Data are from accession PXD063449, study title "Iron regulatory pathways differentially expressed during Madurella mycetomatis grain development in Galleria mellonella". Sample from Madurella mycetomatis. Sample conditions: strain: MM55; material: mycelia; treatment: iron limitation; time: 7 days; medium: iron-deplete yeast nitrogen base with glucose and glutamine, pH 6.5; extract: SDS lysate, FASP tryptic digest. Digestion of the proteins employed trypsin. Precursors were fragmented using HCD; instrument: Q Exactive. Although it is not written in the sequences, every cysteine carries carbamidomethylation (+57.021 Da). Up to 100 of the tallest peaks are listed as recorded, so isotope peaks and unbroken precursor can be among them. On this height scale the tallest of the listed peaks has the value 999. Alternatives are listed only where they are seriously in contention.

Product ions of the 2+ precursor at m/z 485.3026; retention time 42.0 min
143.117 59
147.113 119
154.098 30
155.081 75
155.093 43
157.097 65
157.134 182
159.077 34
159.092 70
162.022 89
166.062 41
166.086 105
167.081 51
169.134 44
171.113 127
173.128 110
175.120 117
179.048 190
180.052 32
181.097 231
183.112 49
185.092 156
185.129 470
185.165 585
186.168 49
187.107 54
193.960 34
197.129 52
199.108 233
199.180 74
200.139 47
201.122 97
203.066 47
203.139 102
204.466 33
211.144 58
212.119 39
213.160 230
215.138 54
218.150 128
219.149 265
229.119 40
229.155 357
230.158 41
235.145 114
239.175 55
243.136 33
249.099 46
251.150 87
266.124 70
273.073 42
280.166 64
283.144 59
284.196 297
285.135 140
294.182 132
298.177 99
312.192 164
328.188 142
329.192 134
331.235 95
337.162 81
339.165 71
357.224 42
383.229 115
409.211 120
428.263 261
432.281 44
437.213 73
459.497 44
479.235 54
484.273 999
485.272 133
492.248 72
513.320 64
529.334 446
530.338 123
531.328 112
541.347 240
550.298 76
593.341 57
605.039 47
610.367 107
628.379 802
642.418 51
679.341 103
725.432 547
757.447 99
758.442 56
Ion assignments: y1 (147.11); a2 (185.17); a2 13C (186.17); y2-H2O (200.14); y2-NH3 (201.12); b2 (213.16); y2 (218.15); b3 (328.19); y3 (331.24); y4 (432.28); y5 (529.33); y5 13C (530.34); y6 (642.42); y7 (757.45)
Interpretation: IVDIPTIAK, probability 99%
Chemical formula: C45H80N10O13 | Calculated mass: 968.5906 Da | Explained intensity: 19% | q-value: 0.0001 | Neutral mass: 968.591 Da | Stretches of unproven order: I1-V2